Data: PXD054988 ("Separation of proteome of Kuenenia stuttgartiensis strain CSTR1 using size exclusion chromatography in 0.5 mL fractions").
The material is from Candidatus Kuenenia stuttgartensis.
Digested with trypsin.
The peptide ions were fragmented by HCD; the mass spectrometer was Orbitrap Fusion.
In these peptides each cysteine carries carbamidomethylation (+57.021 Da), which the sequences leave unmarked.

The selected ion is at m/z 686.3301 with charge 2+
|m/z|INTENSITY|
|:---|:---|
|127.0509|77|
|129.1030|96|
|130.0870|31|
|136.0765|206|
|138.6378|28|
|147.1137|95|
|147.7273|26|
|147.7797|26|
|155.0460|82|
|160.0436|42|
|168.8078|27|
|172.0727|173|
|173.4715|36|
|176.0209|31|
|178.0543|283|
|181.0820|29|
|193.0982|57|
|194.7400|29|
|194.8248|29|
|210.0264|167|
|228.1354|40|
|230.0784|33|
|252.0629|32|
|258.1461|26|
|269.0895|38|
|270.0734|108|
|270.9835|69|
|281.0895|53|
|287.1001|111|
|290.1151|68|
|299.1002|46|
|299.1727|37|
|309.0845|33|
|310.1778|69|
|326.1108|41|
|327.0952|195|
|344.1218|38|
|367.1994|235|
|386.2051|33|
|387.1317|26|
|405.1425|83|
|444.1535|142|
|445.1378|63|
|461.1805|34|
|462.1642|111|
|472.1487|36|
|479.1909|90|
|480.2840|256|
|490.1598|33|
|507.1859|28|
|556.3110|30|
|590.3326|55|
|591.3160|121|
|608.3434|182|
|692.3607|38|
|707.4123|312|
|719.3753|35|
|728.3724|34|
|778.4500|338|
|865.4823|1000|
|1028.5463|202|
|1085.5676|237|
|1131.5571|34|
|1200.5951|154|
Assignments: 147.11 y1 +K | 310.18 y2 +Y | 367.20 y3 +G | 480.28 y4 +L | 608.34 y5 +Q | 707.41 y6 +V | 778.45 y7 +A | 865.48 y8 +S | 1028.55 y9 +Y | 1085.57 y10 +G | 1200.60 y11 +D | 172.07 b2 +GN | 287.10 b3 +D | 344.12 b4 +G | 507.19 b5 +Y | 129.10 y1-H2O | 130.09 y1-NH3 | 591.32 y5-NH3 | 155.05 b2-NH3 | 269.09 b3-H2O | 270.07 b3-NH3 | 326.11 b4-H2O | 327.10 b4-NH3 | 490.16 b5-NH3 | 479.19 a5 | 228.14 internal VQ | 230.08 internal ND | 258.15 internal SAV | 299.17 internal AVQ | 386.21 internal SAVQ | 136.08 Imm-Y
Interpretation: GNDGYSAVQLGYK (prob. 99%)
Calculated monoisotopic mass: 1370.6466 Da
Precursor mass error: -0.7 ppm
Intensity explained: 71%
Protein: Large ribosomal subunit protein uL3 (rplC, A0A2C9CKH7)
Protein positions: 42-54
Protein's organism: Kuenenia stuttgartiensis
Measured neutral mass: 1370.646 Da
Peptide ends: one end was not made by the enzyme
Residues the ladder does not order: G1-N2